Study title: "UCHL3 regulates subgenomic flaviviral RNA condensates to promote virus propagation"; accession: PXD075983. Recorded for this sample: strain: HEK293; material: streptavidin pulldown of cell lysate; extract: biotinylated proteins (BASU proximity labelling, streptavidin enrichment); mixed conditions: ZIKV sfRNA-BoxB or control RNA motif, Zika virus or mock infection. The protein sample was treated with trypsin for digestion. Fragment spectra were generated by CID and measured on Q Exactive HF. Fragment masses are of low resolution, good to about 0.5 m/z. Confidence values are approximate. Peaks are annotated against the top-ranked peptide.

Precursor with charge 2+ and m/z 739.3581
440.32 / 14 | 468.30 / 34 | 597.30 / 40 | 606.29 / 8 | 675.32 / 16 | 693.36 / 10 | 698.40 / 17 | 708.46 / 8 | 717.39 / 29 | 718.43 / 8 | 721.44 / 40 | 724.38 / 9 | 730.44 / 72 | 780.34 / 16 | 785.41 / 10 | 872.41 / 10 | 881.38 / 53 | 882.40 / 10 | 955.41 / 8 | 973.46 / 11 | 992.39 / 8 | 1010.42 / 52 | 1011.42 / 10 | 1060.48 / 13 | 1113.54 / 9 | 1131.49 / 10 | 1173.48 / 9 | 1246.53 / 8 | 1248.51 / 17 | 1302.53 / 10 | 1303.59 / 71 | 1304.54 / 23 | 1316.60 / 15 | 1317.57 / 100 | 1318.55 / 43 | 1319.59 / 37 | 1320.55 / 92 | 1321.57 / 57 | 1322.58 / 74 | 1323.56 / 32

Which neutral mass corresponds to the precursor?
From (m/z − 1.00728) × 2 we get 1476.702 Da.

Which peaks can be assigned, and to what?
a1 (440.32); b1 (468.30); b2 (597.30); y6 (606.29); y7-H2O (675.32); y7 (693.36); b3 (698.40); prec-H2O++ (730.44); y8 (780.34); b4 (785.41); b5 (872.41); y9 (881.38); y9 13C (882.40); b6-H2O (955.41); b6 (973.46); y10-H2O (992.39); y10 (1010.42); y10 13C (1011.42); b7 (1060.48); b8-H2O (1113.54); b8 (1131.49); b10 (1303.59); b10 13C (1304.54)

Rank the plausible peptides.
#1 (+304.21)-YETSSTSAGDR (99%)